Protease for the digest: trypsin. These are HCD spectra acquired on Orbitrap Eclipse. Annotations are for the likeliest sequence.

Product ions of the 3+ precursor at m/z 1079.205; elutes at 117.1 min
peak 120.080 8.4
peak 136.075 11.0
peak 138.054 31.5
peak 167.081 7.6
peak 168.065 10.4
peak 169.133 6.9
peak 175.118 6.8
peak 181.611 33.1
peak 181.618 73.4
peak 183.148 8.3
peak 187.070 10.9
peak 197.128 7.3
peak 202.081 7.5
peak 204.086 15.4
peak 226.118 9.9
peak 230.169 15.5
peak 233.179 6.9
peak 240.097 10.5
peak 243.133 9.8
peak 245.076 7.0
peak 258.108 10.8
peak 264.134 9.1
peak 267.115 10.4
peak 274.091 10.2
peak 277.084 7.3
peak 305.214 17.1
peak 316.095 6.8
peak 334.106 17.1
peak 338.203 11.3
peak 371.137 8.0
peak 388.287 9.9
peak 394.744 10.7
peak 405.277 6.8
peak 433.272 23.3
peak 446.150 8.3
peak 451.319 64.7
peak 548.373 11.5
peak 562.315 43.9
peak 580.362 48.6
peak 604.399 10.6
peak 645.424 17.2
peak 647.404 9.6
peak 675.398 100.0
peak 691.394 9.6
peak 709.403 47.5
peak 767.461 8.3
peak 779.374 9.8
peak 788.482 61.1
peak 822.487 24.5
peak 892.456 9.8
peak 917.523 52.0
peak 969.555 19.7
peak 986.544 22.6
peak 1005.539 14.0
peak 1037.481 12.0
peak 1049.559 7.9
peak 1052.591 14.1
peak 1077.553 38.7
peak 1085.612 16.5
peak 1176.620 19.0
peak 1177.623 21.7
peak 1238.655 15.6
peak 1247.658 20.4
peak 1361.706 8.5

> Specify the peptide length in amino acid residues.
22 amino acid residues.

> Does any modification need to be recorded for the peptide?
Yes, the following: a TMTpro tag on the N-terminus, carbamidomethylation on C6, oxidation on M17 and a TMTpro tag on K22.

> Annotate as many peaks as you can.
y1 +K[TMTpro] 451.319; y2 +E 580.362; y3 +E 709.403; y4 +L 822.487; y5 +F 969.555; b1 +[TMTpro]-Q 433.272; b2 +E 562.315; b3 +L 675.398; b4 +I 788.482; b5 +E 917.523; b6 +C[Carbamidomethyl] 1077.553; b7 +V 1176.620; b8 +A 1247.658; b9 +N 1361.706; y3-18 691.394; y6-64 1052.591; y8-64 1238.655; a1 405.277; a3 647.404; a6 1049.559; GE internal 187.070; NS internal 202.081; EQ-18 internal 240.097; EL internal 243.133; DE internal 245.076; EQ internal 258.108; EM[Oxidation] internal 277.084; GEM[Oxidation]-18 internal 316.095; GEM[Oxidation] internal 334.106; NSDE internal 446.150; imm F 120.080; tag ion 305.214; b7 isotope 1177.623

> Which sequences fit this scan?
{"[TMTpro]-QELIEC[Carbamidomethyl]VANSDEQLGEM[Oxidation]FLEEK[TMTpro]": 0.99}

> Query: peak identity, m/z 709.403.
You are looking at y3 at m/z 709.403, which corresponds to the last 3 residues (EEK), charge 1+.